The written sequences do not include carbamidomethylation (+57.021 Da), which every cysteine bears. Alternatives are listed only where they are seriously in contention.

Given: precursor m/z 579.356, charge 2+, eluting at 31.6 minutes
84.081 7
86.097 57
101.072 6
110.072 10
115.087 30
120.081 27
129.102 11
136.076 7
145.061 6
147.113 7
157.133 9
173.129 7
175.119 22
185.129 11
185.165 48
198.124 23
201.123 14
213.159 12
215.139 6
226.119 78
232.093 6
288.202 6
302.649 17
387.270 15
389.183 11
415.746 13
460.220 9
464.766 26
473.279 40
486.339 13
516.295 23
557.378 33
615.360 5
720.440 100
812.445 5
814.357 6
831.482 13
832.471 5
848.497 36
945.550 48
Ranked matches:
  LVPQYAVVIR (0.99)
Molecular formula: C55H92N14O13; Explained intensity: 71%; Backbone bonds with an ion: 8 of 9; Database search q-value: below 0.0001; Protein match: Sodium/potassium-transporting ATPase subunit alpha (EmuJ_000342600, A0A068Y2K7); Residues: 167-176; Organism: Echinococcus multilocularis
Peaks accounted for:
84.081 7 ?
86.097 57 immonium L/I
101.072 6 immonium Q
110.072 10 ?
115.087 30 ?
120.081 27 ?
129.102 11 ?
136.076 7 immonium Y
145.061 6 ?
147.113 7 ?
157.133 9 ?
173.129 7 ?
175.119 22 y1+
185.129 11 ?
185.165 48 a2+
198.124 23 PQ-CO internal
201.123 14 ?
213.159 12 b2+
215.139 6 ?
226.119 78 PQ internal
232.093 6 ?
288.202 6 y2+
302.649 17 ?
387.270 15 y3+
389.183 11 PQY internal
415.746 13 ?
460.220 9 PQYA internal
464.766 26 y8-NH3++
473.279 40 y8++
486.339 13 y4+
516.295 23 ?
557.378 33 y5+
615.360 5 ?
720.440 100 y6+
812.445 5 ?
814.357 6 ?
831.482 13 ?
832.471 5 ?
848.497 36 y7+
945.550 48 y8+

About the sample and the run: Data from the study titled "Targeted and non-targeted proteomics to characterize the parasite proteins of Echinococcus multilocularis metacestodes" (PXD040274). The sample material stems from Echinococcus multilocularis. Conditions of this sample: material: metacestode vesicle tissue; method: nanoLC C18, Q Exactive, data-dependent label-free. Proteolytic enzyme: trypsin. The experiment used HCD for fragmentation.